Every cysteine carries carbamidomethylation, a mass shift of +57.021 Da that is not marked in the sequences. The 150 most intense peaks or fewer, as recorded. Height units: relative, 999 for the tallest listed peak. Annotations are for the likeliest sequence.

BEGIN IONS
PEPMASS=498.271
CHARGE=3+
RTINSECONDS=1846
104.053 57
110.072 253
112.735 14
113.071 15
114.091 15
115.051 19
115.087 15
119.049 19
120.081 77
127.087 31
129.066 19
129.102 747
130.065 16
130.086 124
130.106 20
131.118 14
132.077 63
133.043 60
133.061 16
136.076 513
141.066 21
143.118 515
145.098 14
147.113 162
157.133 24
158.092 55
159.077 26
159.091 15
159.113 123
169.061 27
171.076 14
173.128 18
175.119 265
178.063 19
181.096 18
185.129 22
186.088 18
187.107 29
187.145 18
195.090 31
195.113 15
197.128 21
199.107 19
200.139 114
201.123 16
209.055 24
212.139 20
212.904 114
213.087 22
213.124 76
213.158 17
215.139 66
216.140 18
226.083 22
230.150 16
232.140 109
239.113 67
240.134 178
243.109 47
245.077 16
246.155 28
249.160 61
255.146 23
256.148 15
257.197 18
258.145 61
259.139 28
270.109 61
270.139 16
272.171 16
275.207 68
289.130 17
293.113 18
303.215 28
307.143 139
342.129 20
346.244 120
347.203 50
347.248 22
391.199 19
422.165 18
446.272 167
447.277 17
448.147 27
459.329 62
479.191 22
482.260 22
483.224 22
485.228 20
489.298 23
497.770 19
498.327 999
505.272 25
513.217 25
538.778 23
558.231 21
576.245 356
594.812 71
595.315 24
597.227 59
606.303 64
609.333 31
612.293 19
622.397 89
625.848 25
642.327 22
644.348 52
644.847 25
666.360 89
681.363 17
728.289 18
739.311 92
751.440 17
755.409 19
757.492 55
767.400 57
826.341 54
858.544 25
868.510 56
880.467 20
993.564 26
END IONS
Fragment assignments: y1 +K (147.113), y2 +K (275.207), y3 +A (346.244), y4 +I (459.329), y5 +Y (622.397), y6 +E (751.440), y7 +E (880.467), y8 +L (993.564), y10(2+) +EK (625.848), b2 +NQ (243.109), y1-H2O (129.102), y1-NH3 (130.086), y2-H2O (257.197), y11-NH3(2+) (681.363), b2-NH3 (226.083), b4-NH3 (483.224), Y immonium (136.076), y1-H2O+i (130.106), y3+i (347.248)
Interpretation: NQEKLEEYIAKK
Estimated probability: 99%
Molecular formula: C66H109N17O22; Calculated monoisotopic mass: 1491.7933 Da; Matched intensity: 26%; Bond coverage: 9 of 11; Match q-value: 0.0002; Protein match: Uncharacterized protein (DPMN_131966, A0A9D4FU60); Species: Dreissena polymorpha; Precursor neutral mass: 1491.791 Da; Residues the ladder does not order: N1-Q2, E3-K4
Probable second peptide in the scan: HTDDQMTGYVATR [z=3] - y1 (175.119), b2 (239.113), y3 (347.203), y4 (446.272), b5 (597.227), y5 (609.333), y6 (666.360), y7 (767.400)

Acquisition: This one is from Dreissena polymorpha. Proteins were cut into peptides with trypsin. Acquisition was done on Q Exactive.